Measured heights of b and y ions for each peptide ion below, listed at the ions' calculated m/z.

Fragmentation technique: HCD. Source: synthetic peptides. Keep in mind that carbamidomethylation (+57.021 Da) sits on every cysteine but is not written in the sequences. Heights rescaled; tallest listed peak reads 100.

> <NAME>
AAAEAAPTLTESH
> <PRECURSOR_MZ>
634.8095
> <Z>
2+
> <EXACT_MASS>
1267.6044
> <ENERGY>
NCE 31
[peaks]
peak 143.081 24 [b2+]
peak 156.077 4 [y1+]
peak 214.119 29 [b3+]
peak 243.109 9 [y2+]
peak 343.161 30 [b4+]
peak 344.169 5 [y6++]
peak 372.151 8 [y3+]
peak 392.695 10 [y7++]
peak 414.198 28 [b5+]
peak 473.199 13 [y4+]
peak 485.235 12 [b6+]
peak 586.283 9 [y5+]
peak 687.331 5 [y6+]
peak 784.384 100 [y7+]
peak 855.421 34 [y8+]
peak 926.458 29 [y9+]
peak 1055.500 6 [y10+]
peak 1126.537 4 [y11+]

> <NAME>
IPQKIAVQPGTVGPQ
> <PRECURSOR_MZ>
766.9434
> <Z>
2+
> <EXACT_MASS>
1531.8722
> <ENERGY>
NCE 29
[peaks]
peak 147.076 12 [y1+]
peak 211.144 2 [b2+]
peak 244.129 100 [y2+]
peak 301.151 97 [y3+]
peak 339.203 3 [b3+]
peak 400.219 15 [y4+]
peak 467.298 9 [b4+]
peak 501.267 3 [y5+]
peak 567.338 5 [b11++]
peak 580.382 11 [b5+]
peak 616.872 1 [b12++]
peak 645.382 3 [b13++]
peak 651.419 15 [b6+]
peak 655.341 82 [y7+]
peak 661.875 1 [y13++]
peak 710.401 16 [y14++]
peak 750.487 35 [b7+]
peak 783.400 12 [y8+]
peak 878.546 65 [b8+]
peak 882.468 1 [y9+]
peak 953.505 1 [y10+]
peak 975.599 1 [b9+]
peak 1032.620 3 [b10+]
peak 1066.589 1 [y11+]
peak 1133.668 13 [b11+]
peak 1194.684 2 [y12+]
peak 1232.736 31 [b12+]
peak 1289.758 23 [b13+]
peak 1322.743 2 [y13+]

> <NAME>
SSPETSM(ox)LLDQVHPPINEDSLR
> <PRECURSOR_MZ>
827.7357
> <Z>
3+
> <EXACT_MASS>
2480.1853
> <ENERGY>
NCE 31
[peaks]
peak 175.071 3 [b2+]
peak 175.119 9 [y1+]
peak 375.235 15 [y3+]
peak 472.246 6 [y8++]
peak 490.262 3 [y4+]
peak 502.214 2 [b5+]
peak 520.772 54 [y9++]
peak 589.302 12 [y10++]
peak 702.865 6 [y12++]
peak 733.348 5 [y6+]
peak 760.379 13 [y13++]
peak 816.921 15 [y14++]
peak 846.432 2 [y7+]
peak 873.463 14 [y15++]
peak 943.484 17 [y8+]
peak 946.980 7 [y16++]
peak 990.496 17 [y17++]
peak 996.473 3 [b18++]
peak 1040.537 100 [y9+]
peak 1041.020 23 [y18++]
peak 1105.542 9 [y19++]
peak 1154.068 3 [y20++]
peak 1177.596 15 [y10+]
peak 1276.664 5 [y11+]

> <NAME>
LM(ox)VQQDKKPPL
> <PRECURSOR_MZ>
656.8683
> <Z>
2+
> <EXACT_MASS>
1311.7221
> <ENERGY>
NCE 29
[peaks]
peak 132.102 2 [y1+]
peak 229.155 26 [y2+]
peak 261.127 19 [b2+]
peak 326.207 100 [y3+]
peak 360.195 10 [b3+]
peak 454.302 8 [y4+]
peak 477.274 2 [y8++]
peak 488.254 3 [b4+]
peak 494.268 2 [b8++]
peak 526.809 17 [y9++]
peak 542.795 9 [b9++]
peak 582.397 5 [y5+]
peak 591.321 5 [b10++]
peak 600.326 22 [y10++]
peak 697.424 5 [y6+]
peak 731.339 8 [b6+]
peak 825.483 6 [y7+]
peak 859.434 4 [b7+]
peak 953.541 6 [y8+]
peak 987.529 33 [b8+]
peak 1052.610 10 [y9+]
peak 1084.582 4 [b9+]

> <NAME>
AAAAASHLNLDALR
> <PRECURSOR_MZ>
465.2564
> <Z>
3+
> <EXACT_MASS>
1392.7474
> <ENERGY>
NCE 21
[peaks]
peak 143.081 30 [b2+]
peak 214.119 9 [b3+]
peak 285.156 3 [b4+]
peak 359.240 2 [y3+]
peak 474.267 2 [y4+]
peak 476.272 3 [y8++]
peak 519.788 7 [y9++]
peak 555.307 23 [y10++]
peak 587.351 1 [y5+]
peak 590.825 38 [y11++]
peak 626.344 100 [y12++]
peak 661.862 11 [y13++]
peak 701.394 2 [y6+]
peak 814.478 2 [y7+]